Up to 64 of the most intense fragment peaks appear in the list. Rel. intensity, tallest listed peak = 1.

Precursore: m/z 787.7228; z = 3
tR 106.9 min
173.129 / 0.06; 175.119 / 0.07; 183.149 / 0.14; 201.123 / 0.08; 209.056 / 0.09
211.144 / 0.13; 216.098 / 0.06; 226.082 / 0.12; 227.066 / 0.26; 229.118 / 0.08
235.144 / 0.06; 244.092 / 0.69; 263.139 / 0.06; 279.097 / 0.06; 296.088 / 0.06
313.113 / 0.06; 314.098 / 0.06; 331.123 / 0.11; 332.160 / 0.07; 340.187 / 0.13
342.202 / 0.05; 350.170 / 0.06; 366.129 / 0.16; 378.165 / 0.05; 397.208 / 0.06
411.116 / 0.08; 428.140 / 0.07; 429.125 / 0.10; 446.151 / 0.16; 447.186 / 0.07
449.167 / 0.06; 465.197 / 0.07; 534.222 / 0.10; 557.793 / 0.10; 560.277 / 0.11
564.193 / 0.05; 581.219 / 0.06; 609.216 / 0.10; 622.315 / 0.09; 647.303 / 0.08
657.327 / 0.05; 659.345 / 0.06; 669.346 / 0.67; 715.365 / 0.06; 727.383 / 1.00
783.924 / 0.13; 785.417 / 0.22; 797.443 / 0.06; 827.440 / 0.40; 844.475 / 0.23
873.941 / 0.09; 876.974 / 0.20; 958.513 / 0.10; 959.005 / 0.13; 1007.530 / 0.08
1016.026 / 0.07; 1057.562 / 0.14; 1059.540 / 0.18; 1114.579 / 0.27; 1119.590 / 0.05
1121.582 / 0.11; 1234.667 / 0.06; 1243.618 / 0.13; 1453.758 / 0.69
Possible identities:
- DQSDYVSIPIEGPYKPPHYR (prob. 99%)
Modified residues: none; Calculated monoisotopic mass: 2360.1437 Da; Precursor error: +1.2 ppm; Matched intensity: 80%; Bonds covered: 13 of 19; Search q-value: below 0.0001; Residues the ladder does not order: D1-Q2, P9-I10, P13-Y14, P16-Y19
Fragment ions: y12++ (727.383) | y12+ (1453.758) | b2+ (244.092) | y5+ (669.346) | y14++ (827.440) | y9+ (1114.579) | b2-NH3+ (227.066) | y15++ (876.974) | y18++ (1059.540) | b4+ (446.151) | int(SDY) (366.129) | int(IP-CO) (183.149) | y8+ (1057.562) | y10+ (1243.618) | y13++ (783.924) | int(PIE) (340.187) | int(IP) (211.144) | b2-H2O+ (226.082) | b3+ (331.123) | b5+ (609.216) | b4-NH3+ (429.125) | y9++ (557.793) | y16++ (958.513) | y10++ (622.315) | int(SI) (201.123) | b4-H2O+ (428.140) | y1+ (175.119) | int(EGPY) (447.186) | int(SDYV) (465.197) | int(YVS-H2O) (332.160) | y17++ (1016.026) | int(DY) (279.097) | a2+ (216.098) | a5+ (581.219) | int(PIEG) (397.208) | y6+ (797.443) | int(YV) (263.139) | b3-H2O+ (313.113) | int(SI-CO) (173.129) | int(YV-CO) (235.144) | b3-NH3+ (314.098) | int(YVS) (350.170) | int(DYV) (378.165) | int(PIEGPY) (657.327)

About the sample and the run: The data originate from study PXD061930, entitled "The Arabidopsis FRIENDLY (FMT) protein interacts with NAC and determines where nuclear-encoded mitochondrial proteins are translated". The sample was prepared from Arabidopsis thaliana. Sample conditions: material: seedlings; time: 8 days growth, 6 h biotin labelling; medium: liquid medium; extract: streptavidin-purified biotinylated proteins, on-bead trypsin digest. Peptides were produced with trypsin as the protease. Acquisition instrument: Q Exactive Plus.